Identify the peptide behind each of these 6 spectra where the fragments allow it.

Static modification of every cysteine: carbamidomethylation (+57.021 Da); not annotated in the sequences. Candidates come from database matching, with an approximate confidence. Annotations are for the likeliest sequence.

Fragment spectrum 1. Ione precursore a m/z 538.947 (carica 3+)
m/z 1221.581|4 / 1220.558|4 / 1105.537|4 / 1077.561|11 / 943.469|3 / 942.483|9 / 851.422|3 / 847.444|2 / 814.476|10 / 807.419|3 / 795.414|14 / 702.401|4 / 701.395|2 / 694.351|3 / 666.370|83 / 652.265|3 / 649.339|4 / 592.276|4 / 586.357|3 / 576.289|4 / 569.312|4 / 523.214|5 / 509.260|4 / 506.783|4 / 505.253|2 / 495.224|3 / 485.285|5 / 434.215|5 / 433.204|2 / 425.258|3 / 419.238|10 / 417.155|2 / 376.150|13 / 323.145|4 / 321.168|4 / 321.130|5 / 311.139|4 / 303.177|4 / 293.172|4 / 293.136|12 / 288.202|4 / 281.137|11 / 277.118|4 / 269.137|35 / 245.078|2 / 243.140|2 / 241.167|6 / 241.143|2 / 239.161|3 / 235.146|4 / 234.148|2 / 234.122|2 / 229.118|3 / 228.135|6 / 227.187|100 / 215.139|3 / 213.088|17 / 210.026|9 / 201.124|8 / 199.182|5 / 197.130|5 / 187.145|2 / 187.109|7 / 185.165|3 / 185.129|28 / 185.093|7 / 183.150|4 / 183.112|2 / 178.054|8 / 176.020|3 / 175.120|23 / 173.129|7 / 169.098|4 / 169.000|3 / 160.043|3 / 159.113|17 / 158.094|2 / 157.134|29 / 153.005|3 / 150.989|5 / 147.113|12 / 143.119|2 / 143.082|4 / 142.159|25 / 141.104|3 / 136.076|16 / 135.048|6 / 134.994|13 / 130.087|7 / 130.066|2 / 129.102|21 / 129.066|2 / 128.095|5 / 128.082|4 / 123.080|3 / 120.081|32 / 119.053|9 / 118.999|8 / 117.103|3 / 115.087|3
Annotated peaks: 175.120: y1, 288.202: y2, 425.258: y3, 569.312: y5, 666.370: y6, 795.414: y7, 942.483: y8, 1105.537: y9, 1220.558: y10, 185.129: b2, 158.094: y1-NH3, 649.339: y6-NH3, 157.134: a2, 376.150: int. PDY, 652.265: int. PDYFE, 120.081: immonium F, 136.076: immonium Y
Leading candidate: AILPDYFEPGSHIR, probability 0.99
Elemental formula: C75H111N19O21
Explained intensity: 32%
Protein match: Probable metalloreductase AIM14 (AIM14, P53109)
Protein positions: 276-289
Species: Saccharomyces cerevisiae

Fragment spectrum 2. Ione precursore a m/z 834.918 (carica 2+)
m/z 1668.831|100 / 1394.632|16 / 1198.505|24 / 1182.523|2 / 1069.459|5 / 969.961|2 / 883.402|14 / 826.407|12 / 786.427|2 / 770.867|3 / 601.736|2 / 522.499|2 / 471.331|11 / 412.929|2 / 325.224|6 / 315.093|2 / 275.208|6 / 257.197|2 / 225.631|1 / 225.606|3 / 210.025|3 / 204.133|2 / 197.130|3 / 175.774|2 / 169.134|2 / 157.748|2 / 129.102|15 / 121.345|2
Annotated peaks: 275.208: y2, 471.331: y4, 786.427: y7, 883.402: b9, 1069.459: b11, 1198.505: b12, 1394.632: b14, 129.102: y1-H2O, 257.197: y2-H2O, 826.407: precursor-NH3^2, 1668.831: precursor, 325.224: int. PVK
Leading candidate: RPNSAAGNDGEEPVKK, probability 0.90
Elemental formula: C68H113N23O26
Explained intensity: 86%
Protein match: Nucleolar protein 6 (NOP6, Q07623)
Protein positions: 42-57
Species: Saccharomyces cerevisiae

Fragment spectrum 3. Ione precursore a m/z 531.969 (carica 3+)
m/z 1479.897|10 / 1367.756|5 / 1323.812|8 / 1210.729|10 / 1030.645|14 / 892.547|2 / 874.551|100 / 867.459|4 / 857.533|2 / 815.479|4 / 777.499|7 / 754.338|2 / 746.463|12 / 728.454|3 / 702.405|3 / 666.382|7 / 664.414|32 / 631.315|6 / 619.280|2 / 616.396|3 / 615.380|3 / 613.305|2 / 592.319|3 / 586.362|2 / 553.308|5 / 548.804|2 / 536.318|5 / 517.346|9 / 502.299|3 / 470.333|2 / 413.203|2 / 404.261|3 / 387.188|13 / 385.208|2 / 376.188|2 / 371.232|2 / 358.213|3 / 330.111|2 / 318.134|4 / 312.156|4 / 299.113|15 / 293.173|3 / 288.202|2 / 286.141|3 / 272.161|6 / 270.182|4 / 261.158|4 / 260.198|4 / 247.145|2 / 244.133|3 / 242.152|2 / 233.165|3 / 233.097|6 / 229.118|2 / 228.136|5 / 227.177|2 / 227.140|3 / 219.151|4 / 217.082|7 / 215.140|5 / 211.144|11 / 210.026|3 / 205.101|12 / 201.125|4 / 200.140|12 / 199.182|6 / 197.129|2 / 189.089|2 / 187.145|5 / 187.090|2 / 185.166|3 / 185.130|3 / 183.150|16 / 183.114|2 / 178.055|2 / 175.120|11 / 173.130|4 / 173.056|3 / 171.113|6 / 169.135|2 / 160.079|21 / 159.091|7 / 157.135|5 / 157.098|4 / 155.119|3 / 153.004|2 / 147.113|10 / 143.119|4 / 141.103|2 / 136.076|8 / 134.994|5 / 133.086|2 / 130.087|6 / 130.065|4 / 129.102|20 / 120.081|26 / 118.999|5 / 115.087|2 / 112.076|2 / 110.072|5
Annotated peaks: 147.113: y1, 260.198: y2, 187.145: y3^2, 548.804: y9^2, 592.319: y10^2, 1367.756: y12, 227.140: b2, 129.102: y1-H2O, 130.087: y1-NH3, 270.182: a3, 110.072: immonium H
Leading candidate: [Acetyl]-ALAISHEDTQILLK, probability 0.90
Elemental formula: C71H120N18O23
Explained intensity: 10%
Protein match: Probable metalloprotease ARX1 (ARX1, Q03862)
Protein positions: 2-15
Species: Saccharomyces cerevisiae

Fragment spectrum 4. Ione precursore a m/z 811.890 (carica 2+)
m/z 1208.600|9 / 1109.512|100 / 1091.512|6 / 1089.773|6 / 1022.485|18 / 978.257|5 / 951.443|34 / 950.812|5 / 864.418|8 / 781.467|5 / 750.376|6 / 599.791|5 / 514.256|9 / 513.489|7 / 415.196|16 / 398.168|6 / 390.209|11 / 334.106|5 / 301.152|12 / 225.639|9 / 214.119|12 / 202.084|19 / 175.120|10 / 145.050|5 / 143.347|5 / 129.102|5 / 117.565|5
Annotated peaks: 175.120: y1, 390.209: y4, 750.376: y8, 864.418: y9, 951.443: y10, 1022.485: y11, 1109.512: y12, 1208.600: y13, 214.119: b2, 301.152: b3, 415.196: b4, 514.256: b5, 1091.512: y12-H2O, 398.168: b4-NH3, 202.084: int. NS
Leading candidate: VNSNVSASNSTTAGTGR, probability 0.99
Elemental formula: C62H107N23O28
Explained intensity: 81%
Protein match: High-osmolarity-induced transcription protein 1 (HOT1, Q03213)
Protein positions: 127-143
Species: Saccharomyces cerevisiae

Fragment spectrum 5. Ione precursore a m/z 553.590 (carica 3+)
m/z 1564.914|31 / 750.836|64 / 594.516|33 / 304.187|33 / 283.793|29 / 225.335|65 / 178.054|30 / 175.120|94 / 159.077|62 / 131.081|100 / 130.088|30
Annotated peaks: 175.120: y1, 750.836: y14^2, 159.077: b2, 131.081: a2
Leading candidate: SASTSTSTSTSTNRDR, probability 0.60

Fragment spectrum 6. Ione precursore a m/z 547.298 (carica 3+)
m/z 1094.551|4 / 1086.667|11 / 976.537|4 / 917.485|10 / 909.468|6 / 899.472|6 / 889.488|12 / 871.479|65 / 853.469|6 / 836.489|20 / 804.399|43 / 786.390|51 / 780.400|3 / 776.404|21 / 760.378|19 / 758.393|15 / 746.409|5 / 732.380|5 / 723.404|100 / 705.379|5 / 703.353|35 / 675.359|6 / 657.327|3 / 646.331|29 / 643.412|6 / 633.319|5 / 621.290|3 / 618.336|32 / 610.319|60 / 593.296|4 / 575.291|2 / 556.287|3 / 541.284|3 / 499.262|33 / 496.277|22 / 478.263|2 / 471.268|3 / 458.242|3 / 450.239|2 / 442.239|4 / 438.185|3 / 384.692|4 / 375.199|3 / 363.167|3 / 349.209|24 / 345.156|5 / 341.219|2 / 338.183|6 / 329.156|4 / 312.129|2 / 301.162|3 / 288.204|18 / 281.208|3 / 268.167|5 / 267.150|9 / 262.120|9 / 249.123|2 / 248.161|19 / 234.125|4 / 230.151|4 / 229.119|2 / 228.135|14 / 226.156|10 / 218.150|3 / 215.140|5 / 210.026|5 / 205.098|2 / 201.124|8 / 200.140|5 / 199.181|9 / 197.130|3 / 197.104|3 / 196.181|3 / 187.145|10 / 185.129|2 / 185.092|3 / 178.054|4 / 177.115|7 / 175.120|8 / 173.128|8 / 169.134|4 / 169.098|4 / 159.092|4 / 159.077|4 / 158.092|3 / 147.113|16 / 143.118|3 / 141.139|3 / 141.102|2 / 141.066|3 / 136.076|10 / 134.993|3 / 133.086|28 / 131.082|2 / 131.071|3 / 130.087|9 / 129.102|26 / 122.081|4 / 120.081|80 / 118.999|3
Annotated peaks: 147.113: y1, 248.161: y2, 349.209: y3, 496.277: y4, 610.319: y5, 723.404: y6, 836.489: y7, 329.156: b3, 442.239: b4, 499.262: b5, 646.331: b6, 703.353: b7, 804.399: b8, 917.485: b9, 129.102: y1-H2O, 130.087: y1-NH3, 230.151: y2-H2O, 478.263: y4-H2O, 593.296: y5-NH3, 197.104: b2-NH3, 312.129: b3-NH3, 786.390: b8-H2O, 899.472: b9-H2O, 450.239: b9-H2O^2, 301.162: a3, 471.268: a5, 618.336: a6, 675.359: a7, 776.404: a8, 889.488: a9, 131.082: int. GT-CO, 141.066: int. GT-H2O, 159.077: int. GT, 187.145: int. TI-CO, 197.130: int. TI-H2O, 200.140: int. LN-CO, 201.124: int. DL-CO, 205.098: int. GF, 215.140: int. TI, 228.135: int. LN, 229.119: int. DL, 234.125: int. NF-CO, 249.123: int. FT, 262.120: int. NF, 341.219: int. ILN, 345.156: int. NFT-H2O, 363.167: int. NFT, 120.081: immonium F
Leading candidate: GRDLGFGTILNFTTK, probability 0.99
Elemental formula: C74H118N20O22
Explained intensity: 68%

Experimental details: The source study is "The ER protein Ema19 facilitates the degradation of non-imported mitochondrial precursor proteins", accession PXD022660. Species listed for the study: Chlamydomonas reinhardtii and Saccharomyces cerevisiae. Proteins were proteolysed with trypsin. Data acquired on Q Exactive HF. The peak lists were processed by MaxQuant, which moves fragments of known charge to their 1+ m/z.